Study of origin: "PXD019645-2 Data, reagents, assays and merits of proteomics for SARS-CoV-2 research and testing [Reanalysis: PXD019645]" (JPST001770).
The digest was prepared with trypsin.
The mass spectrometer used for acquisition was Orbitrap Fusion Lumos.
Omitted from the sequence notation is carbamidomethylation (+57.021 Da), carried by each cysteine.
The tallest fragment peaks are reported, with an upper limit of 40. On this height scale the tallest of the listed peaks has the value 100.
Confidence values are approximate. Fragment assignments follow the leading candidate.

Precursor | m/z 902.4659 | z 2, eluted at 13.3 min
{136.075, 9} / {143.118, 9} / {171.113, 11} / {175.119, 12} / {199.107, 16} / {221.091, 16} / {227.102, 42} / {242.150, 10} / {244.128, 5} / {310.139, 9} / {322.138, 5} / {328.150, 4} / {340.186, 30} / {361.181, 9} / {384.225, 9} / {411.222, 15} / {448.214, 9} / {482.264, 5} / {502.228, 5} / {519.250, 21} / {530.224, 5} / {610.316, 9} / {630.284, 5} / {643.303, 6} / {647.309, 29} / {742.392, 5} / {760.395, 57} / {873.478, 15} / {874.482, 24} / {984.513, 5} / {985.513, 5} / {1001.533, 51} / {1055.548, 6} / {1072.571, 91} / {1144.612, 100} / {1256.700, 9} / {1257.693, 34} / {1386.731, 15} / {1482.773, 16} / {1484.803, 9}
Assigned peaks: 175.119 -> y1, 361.181 -> y3, 448.214 -> y4, 519.250 -> y5, 647.309 -> y6, 760.395 -> y7, 873.478 -> y8, 1001.533 -> y9, 1072.571 -> y10, 1256.700 -> y12, 1482.773 -> y14, 221.091 -> b2, 322.138 -> b3, 502.228 -> y5-NH3, 630.284 -> y6-NH3, 984.513 -> y9-NH3, 1055.548 -> y10-NH3, 530.224 -> b5-H2O, 643.303 -> b6-H2O, 171.113 -> TP-CO internal, 199.107 -> TP internal, 227.102 -> PE internal, 242.150 -> QI internal, 310.139 -> TPE-H2O internal, 328.150 -> TPE internal, 340.186 -> PEL internal, 384.225 -> LAAQ internal, 411.222 -> PELA internal, 610.316 -> PELAAQ internal, 136.075 -> imm. Y, 985.513 -> y9-NH3 M+1
Proposed sequence: YGTPELAAQIIQASGER
Match confidence: 0.99
Mods: none; Intensity explained: 72%; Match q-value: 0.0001; Observed mass: 1802.917 Da; Order not fixed by the main ion series: Y1-G2, P4-E5, L6-A7, G15-E16